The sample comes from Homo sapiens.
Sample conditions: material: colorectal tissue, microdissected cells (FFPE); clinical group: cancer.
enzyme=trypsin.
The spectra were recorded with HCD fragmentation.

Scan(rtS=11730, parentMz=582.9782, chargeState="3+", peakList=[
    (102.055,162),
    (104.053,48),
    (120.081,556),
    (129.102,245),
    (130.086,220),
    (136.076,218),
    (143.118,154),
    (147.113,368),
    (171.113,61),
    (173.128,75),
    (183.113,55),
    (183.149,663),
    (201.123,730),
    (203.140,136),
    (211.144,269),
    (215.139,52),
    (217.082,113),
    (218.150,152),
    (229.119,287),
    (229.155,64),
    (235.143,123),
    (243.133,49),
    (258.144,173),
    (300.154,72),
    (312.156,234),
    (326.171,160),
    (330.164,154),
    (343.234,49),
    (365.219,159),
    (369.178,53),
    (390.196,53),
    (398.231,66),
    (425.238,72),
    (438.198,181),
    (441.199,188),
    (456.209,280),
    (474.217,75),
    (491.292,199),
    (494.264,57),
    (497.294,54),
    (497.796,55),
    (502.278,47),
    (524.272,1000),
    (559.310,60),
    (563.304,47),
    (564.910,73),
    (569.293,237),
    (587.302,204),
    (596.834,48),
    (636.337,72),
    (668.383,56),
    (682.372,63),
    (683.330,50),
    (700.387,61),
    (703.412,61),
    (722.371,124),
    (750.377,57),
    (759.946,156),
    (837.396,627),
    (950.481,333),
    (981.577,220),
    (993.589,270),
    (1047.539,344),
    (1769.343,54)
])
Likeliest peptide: LSEISGIPLDDIEFAK - secure, 99%
Modified residues: none; Molecular formula: C79H127N17O27; Bond coverage: 11 of 15; From protein: Ubiquitin carboxyl-terminal hydrolase 47 (USP47, Q96K76); Protein's organism: Homo sapiens; Residues whose order the peaks leave open: L1-S2, I4-G6, D11-I12
Assigned peaks: 524.27 y(9)^2+, 201.12 b(2), 183.15 internal-IP-CO, 837.40 y(7), 120.08 immonium F, 147.11 y(1), 1047.54 y(9), 950.48 y(8), 229.12 internal-LD, 211.14 internal-IP, 129.10 y(1)-H2O, 569.29 b(6)-H2O, 312.16 b(3)-H2O, 130.09 y(1)-NH3, 587.30 b(6), 441.20 internal-PLDD, 258.14 internal-ISG, 102.06 immonium E, 326.17 internal-PLD, 365.22 y(3), 143.12 internal-GI-CO, 330.16 b(3), 218.15 y(2), 722.37 y(6), 217.08 internal-SE, 173.13 a(2), 425.24 b(4)-H2O, 682.37 b(7)-H2O, 700.39 b(7), 171.11 internal-GI, 559.31 a(6), 494.26 y(4), 183.11 y(3)^2+, 215.14 internal-EI-CO, 243.13 internal-EI